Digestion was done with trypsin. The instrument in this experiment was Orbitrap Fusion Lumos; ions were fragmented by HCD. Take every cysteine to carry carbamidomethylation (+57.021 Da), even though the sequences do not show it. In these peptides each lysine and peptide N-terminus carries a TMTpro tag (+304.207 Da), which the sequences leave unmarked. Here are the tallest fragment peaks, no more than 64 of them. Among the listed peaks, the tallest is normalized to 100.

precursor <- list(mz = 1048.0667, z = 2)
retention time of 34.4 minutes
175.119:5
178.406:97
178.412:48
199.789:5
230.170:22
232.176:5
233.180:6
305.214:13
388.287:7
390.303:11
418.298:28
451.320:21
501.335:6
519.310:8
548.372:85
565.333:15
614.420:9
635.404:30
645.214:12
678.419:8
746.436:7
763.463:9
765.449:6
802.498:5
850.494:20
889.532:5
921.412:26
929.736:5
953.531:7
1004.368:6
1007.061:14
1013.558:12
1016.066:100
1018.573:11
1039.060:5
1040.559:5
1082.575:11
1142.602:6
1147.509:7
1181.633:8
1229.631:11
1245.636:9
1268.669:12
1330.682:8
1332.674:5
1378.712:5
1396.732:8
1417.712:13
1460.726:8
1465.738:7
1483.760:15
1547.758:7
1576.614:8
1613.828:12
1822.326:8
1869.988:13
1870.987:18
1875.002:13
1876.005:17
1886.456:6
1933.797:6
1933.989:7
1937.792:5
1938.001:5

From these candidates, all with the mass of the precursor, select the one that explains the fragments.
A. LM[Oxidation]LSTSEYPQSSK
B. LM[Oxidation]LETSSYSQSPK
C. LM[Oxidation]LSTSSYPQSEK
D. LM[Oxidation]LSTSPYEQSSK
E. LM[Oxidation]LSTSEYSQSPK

Option: E; peptide: LM[Oxidation]LSTSEYSQSPK. Compare the matched b and y ions: 14 for A, 15 for B, 11 for C, 10 for D and 20 for E.

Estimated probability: 99%
Matched peaks: 305.214 -> tag ion | 390.303 -> a(1) | 418.298 -> b(1) | 451.320 -> y(1) | 501.335 -> b(2)-64 | 548.372 -> y(2) | 565.333 -> b(2) | 614.420 -> b(3)-64 | 635.404 -> y(3) | 678.419 -> b(3) | 746.436 -> y(4)-17 | 763.463 -> y(4) | 765.449 -> b(4) | 802.498 -> b(5)-64 | 850.494 -> y(5) | 889.532 -> b(6)-64 | 953.531 -> b(6) | 1013.558 -> y(6) | 1016.066 -> precursor-64^2 | 1018.573 -> b(7)-64 | 1039.060 -> precursor-18^2 | 1082.575 -> b(7) | 1142.602 -> y(7) | 1181.633 -> b(8)-64 | 1229.631 -> y(8) | 1245.636 -> b(8) | 1268.669 -> b(9)-64 | 1330.682 -> y(9) | 1332.674 -> b(9) | 1396.732 -> b(10)-64 | 1417.712 -> y(10) | 1460.726 -> b(10) | 1483.760 -> b(11)-64 | 1547.758 -> b(11) | 1613.828 -> y(12)-64